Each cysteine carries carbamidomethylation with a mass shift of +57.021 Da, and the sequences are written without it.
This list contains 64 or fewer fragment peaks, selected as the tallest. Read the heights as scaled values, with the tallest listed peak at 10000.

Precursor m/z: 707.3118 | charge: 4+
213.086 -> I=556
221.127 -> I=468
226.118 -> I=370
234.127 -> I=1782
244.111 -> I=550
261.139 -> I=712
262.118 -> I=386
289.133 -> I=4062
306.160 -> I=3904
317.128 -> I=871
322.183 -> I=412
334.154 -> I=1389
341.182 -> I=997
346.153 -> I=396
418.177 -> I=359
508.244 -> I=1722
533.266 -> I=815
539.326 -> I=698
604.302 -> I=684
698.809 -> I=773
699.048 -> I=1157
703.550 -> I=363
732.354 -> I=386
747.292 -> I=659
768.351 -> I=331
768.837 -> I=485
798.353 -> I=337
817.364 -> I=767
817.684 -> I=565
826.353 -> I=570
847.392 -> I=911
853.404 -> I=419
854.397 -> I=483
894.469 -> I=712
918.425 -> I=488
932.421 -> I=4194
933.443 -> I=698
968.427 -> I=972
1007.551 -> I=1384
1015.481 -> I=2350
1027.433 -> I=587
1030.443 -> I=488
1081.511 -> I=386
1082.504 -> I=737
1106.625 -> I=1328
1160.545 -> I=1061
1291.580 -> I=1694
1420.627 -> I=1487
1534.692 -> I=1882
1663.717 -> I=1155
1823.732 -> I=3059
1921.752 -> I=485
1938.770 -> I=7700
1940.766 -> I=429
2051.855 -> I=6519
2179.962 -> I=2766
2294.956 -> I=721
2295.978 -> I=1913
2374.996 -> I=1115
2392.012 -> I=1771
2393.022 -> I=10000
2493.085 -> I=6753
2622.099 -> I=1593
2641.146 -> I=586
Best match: WFTPDKLN[+0.9840]CENEMLDCENPTRR
Chance of being right: 80%
Other possibilities: WFTPDKLNCEN[+0.9840]EMLDCENPTRR, 15%
The doubt is over which residue is modified.
Protein match: Multicopper oxidase (SMACR_03042, A0A8S8ZTW7) | Protein's organism: Sordaria macrospora | Neutral mass: 2825.218 Da
Interpreted peaks for the leading candidate: 213.086 (internal PD), 306.160 (a2), 322.183 (y5(2+)), 334.154 (b2), 341.182 (internal PDK), 932.421 (y7), 1030.443 (y8-NH3), 1160.545 (y9), 1291.580 (y10), 1420.627 (y11), 1534.692 (y12), 1663.717 (y13), 1823.732 (y14), 1921.752 (y15-NH3), 1938.770 (y15), 2051.855 (y16), 2179.962 (y17), 2294.956 (y18), 2295.978 (y18 13C), 2374.996 (y19-NH3), 2392.012 (y19), 2493.085 (y20), 2622.099 (y21-H2O)

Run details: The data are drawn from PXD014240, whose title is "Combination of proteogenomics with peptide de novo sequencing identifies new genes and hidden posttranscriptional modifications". The sample was prepared from Sordaria macrospora. Recorded for this sample: strain: R19027 (wild type); genotype: wild type; genome: PRJNA391581; material: mycelium; time: 7 days; medium: BMM liquid medium; method: trypsin digestion, pH 8. Protease used: trypsin.